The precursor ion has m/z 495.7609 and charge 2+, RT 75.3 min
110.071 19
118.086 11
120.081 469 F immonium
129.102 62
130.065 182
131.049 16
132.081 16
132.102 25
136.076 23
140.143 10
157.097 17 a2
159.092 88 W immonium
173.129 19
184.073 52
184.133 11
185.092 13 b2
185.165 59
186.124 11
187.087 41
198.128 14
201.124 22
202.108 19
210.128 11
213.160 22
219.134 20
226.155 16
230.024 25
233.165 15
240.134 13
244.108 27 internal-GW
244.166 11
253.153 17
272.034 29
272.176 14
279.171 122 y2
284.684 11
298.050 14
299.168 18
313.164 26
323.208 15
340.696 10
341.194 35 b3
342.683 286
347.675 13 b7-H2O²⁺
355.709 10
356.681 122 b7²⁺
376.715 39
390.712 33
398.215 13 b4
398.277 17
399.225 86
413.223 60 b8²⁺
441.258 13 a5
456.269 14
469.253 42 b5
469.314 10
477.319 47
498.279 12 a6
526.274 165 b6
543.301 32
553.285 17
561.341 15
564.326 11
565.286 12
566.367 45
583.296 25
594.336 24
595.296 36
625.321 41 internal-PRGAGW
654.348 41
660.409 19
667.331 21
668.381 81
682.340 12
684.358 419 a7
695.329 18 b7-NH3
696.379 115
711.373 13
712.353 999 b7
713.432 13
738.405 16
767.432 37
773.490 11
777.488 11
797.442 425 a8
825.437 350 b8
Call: SPRGAGWLF 99%
Modifications: none | Elemental formula: C47H67N13O11 | Explained intensity: 63% | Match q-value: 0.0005 | Source protein: Serine/threonine-protein phosphatase 6 catalytic subunit (PPP6C, O00743) | Organism: Homo sapiens

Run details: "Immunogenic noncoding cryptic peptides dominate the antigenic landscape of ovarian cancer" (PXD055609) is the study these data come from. Organism(s): Homo sapiens. There was no protease digestion in this experiment. Instrument: Orbitrap Eclipse; fragmentation: HCD.